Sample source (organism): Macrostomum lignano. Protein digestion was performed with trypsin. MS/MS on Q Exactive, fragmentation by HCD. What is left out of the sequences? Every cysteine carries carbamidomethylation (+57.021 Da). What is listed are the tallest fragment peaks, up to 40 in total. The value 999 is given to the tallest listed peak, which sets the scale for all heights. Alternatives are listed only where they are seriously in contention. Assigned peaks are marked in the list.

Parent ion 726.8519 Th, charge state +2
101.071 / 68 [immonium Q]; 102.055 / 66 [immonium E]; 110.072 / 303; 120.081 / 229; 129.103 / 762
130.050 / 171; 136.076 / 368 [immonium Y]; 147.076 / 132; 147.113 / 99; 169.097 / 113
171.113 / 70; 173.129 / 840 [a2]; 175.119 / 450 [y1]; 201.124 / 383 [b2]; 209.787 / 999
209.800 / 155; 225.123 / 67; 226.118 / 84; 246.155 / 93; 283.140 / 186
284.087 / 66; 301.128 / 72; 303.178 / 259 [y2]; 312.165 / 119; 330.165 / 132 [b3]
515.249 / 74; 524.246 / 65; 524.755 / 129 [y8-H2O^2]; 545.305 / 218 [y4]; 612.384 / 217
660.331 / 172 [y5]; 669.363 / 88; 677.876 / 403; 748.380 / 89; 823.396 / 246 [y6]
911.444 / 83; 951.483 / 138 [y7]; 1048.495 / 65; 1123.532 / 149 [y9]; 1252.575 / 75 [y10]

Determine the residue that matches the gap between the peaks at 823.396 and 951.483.
The difference is 128.087, which corresponds to lysine (K), residue mass 128.095.

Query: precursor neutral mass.
1451.689 Da, i.e. (m/z − 1.00728) × 2.

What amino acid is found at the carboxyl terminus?
Arginine, symbol R.

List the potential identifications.
#1 SLEGDKYDLEQR	confident, 99%

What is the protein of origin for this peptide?
Troponin T, skeletal muscle (A0A1I8IF94), residues 897 to 908; the same sequence is also encoded elsewhere (other genes: 10).

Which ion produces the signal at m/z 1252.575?
The signal at m/z 1252.575 corresponds to y10, namely the last 10 residues (EGDKYDLEQR), charge 1+.

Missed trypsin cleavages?
Yes, 1: after K6.

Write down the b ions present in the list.
b2 and b3.